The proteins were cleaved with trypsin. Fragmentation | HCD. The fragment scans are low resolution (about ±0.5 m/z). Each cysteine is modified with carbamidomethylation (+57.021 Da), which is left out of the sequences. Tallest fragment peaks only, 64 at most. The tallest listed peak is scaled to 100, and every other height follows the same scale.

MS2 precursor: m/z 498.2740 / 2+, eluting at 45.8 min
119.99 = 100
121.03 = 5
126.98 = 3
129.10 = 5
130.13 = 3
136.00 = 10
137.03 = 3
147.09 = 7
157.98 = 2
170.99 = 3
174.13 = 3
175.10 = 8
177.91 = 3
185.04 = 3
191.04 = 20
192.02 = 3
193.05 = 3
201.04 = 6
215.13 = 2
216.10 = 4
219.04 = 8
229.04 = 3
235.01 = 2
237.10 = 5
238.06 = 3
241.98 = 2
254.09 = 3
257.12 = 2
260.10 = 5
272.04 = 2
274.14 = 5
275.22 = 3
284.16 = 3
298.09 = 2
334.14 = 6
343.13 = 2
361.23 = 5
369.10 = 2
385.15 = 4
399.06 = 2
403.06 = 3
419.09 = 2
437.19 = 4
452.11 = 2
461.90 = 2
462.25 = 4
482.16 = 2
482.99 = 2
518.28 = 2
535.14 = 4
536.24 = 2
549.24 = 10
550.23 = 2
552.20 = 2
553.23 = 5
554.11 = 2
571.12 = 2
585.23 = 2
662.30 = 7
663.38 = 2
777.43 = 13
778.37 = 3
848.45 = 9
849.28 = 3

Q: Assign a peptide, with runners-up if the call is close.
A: FADLSTTLK
Assignment confidence: confident, 99%

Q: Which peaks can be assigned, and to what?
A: 147.09: y1; 260.10: y2; 361.23: y3; 462.25: y4; 549.24: y5; 662.30: y6; 777.43: y7; 848.45: y8; 219.04: b2; 334.14: b3; 129.10: y1-H2O; 201.04: b2-H2O; 191.04: a2; 550.23: y5 M+1; 663.38: y6 M+1; 778.37: y7 M+1

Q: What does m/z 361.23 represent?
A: The m/z 361.23 peak is y3, meaning the last 3 residues (TLK), charge 1+.

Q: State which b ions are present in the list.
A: b2 and b3.

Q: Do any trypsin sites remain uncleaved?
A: Zero.

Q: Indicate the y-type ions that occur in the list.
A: y1, y2, y3, y4, y5, y6, y7 and y8.